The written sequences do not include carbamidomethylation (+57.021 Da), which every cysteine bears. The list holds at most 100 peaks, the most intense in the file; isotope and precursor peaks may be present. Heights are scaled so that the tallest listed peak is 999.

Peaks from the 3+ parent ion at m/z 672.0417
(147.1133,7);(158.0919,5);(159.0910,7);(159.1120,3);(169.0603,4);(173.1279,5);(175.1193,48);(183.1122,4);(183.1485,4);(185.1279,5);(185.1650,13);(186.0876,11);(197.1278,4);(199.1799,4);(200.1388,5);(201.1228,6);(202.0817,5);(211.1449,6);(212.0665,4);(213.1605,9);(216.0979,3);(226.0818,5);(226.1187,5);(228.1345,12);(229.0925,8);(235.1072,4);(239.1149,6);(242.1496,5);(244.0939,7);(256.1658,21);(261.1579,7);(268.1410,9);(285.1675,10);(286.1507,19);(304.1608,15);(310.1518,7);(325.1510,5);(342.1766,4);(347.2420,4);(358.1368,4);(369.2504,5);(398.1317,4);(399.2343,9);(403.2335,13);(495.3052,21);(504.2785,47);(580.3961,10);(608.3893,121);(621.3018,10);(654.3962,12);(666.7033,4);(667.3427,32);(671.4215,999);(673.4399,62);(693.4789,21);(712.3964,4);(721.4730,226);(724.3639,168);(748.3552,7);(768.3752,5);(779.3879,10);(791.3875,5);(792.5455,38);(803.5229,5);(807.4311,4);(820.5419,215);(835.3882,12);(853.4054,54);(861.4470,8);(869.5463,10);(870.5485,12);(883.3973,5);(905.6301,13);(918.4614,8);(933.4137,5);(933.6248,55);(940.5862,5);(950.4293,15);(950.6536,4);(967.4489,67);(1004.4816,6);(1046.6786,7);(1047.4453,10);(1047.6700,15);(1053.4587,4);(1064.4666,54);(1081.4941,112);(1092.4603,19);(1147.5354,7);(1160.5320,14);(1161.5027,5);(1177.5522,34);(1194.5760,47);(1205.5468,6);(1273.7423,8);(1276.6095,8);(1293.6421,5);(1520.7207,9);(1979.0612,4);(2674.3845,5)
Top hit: QRPIILVLNNEGYTVER - 0.98
Modifications: none
Elemental formula: C89H148N26O27
Calculated monoisotopic mass: 2013.1007 Da
Mass error: +1.3 ppm
Explained intensity: 53%
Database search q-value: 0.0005
Neutral mass: 2013.103 Da
Residues the ladder does not order: Q1-R2, P3-I4
Peaks accounted for: {"158.0919": "y1-NH3", "173.1279": "int TV-CO", "175.1193": "y1", "183.1122": "int TV-H2O", "183.1485": "int PI-CO", "185.1650": "int LV-CO", "200.1388": "int LN-CO", "201.1228": "int TV", "211.1449": "int PI", "213.1605": "int LV", "216.0979": "int NE-CO", "226.0818": "int NE-H2O", "228.1345": "int LN", "229.0925": "int NN", "244.0939": "int NE", "268.1410": "b2-NH3", "285.1675": "b2", "286.1507": "y2-H2O", "304.1608": "y2", "342.1766": "int LNN", "358.1368": "int NNE", "403.2335": "y3", "495.3052": "b4", "504.2785": "y4", "580.3961": "a5", "608.3893": "b5", "667.3427": "y5", "693.4789": "a6", "721.4730": "b6", "724.3639": "y6", "792.5455": "a7", "803.5229": "b7-NH3", "820.5419": "b7", "835.3882": "y7-H2O", "853.4054": "y7", "905.6301": "a8", "933.6248": "b8", "950.4293": "y8-NH3", "967.4489": "y8", "1047.6700": "b9", "1064.4666": "y9-NH3", "1081.4941": "y9", "1177.5522": "y10-NH3", "1194.5760": "y10", "1276.6095": "y11-NH3", "1293.6421": "y11"}

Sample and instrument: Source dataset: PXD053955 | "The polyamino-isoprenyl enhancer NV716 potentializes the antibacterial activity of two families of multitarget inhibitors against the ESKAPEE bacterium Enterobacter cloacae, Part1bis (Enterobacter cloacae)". Biological source: Enterobacter cloacae. Recorded for this sample: strain: ATCC 23355; material: cell lysate; extract: streptavidin enrichment of click-labelled proteins. Digestion: trypsin. What were the spectra measured on? Q Exactive Plus. Fragment m/z values are singly charged equivalents where a charge could be assigned, and as recorded otherwise.